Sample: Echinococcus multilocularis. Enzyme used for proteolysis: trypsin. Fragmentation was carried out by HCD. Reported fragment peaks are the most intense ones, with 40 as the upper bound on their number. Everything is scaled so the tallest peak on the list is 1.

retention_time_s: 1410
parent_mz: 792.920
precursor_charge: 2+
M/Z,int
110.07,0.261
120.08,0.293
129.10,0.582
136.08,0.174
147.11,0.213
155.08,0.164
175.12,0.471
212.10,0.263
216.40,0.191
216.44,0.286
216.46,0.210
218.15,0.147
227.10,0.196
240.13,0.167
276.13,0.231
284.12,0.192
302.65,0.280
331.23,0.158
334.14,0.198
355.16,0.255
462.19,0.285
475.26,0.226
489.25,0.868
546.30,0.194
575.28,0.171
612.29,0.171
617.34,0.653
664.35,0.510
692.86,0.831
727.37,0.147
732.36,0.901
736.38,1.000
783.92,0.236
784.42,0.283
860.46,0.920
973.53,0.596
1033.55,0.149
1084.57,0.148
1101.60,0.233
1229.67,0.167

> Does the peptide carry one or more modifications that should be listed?
No, there is none to report.

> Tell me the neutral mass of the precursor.
Using (m/z − 1.00728) × 2, the mass is 1583.825 Da.

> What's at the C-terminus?
That is arginine (R).

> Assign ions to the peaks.
175.12 → y1 +R
475.26 → y5
546.30 → y6 +A
617.34 → y7 +A
732.36 → y8 +D
860.46 → y9 +K
973.53 → y10 +L
1101.60 → y11 +Q
664.35 → y13^2+ +PE
692.86 → y14^2+ +G
736.38 → y15^2+ +S
612.29 → b6
1084.57 → y11-NH3
727.37 → y15-H2O^2+
240.13 → b3-H2O
783.92 → precursor-H2O^2+
155.08 → internal GP
227.10 → internal PE
284.12 → internal GPE
355.16 → internal PEQ
784.42 → precursor-H2O^2+ M+1

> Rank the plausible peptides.
1. ISGPEQLKDAAAGTAR (very strong)

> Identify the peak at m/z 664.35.
m/z 664.35 is due to y13^2+, that is, the last 13 residues (PEQLKDAAAGTAR), charge 2+.

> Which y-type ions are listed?
y1, y5, y6, y7, y8, y9, y10, y11, y13, y14 and y15.